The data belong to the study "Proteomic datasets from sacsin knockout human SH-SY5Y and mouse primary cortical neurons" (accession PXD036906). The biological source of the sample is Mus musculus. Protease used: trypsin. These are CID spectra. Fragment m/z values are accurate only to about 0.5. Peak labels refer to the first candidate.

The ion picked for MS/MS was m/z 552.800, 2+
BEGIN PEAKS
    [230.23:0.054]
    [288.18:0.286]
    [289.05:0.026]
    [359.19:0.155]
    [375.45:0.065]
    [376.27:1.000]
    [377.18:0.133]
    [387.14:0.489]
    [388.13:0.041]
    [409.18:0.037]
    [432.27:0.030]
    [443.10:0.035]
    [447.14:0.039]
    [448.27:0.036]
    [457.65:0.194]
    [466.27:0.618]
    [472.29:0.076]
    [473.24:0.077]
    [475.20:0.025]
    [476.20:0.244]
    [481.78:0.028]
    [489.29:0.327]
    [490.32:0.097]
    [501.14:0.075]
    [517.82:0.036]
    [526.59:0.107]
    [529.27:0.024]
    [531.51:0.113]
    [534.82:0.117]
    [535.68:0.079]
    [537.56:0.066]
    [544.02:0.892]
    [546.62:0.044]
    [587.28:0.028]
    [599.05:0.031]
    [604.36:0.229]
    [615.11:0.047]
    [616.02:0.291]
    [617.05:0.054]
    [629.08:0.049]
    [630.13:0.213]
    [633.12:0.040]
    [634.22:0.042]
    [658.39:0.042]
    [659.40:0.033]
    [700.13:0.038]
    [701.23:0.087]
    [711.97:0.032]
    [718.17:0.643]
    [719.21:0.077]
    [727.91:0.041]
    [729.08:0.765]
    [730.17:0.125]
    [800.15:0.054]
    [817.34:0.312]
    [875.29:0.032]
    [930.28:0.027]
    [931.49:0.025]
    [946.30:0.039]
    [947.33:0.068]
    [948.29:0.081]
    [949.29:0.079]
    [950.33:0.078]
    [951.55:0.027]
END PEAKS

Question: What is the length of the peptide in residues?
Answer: A total of 7 residues.

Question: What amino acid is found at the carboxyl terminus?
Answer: Lysine, written K.

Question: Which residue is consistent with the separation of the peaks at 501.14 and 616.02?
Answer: A residue mass of 115.03, that of aspartate (D), matches the observed gap of 114.88.

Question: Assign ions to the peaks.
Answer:
376.27	y1 +K(+229.16)
489.29	y2 +L
604.36	y3 +D
718.17	y4 +N
817.34	y5 +V
466.27	y6++ +N
288.18	b2 +(+42.01)-MN
387.14	b3 +V
501.14	b4 +N
616.02	b5 +D
729.08	b6 +L
472.29	y2-NH3
587.28	y3-NH3
599.05	b5-NH3
359.19	a3 or y1-NH3
701.23	a6 or y4-NH3
544.02	p-H2O++
377.18	y1 iso1
388.13	b3 iso1
490.32	y2 iso1
617.05	b5 iso1
719.21	y4 iso1
730.17	b6 iso1

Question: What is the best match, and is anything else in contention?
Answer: {"(+42.01)-MNVNDLK(+229.16)": "almost certain, 99%"}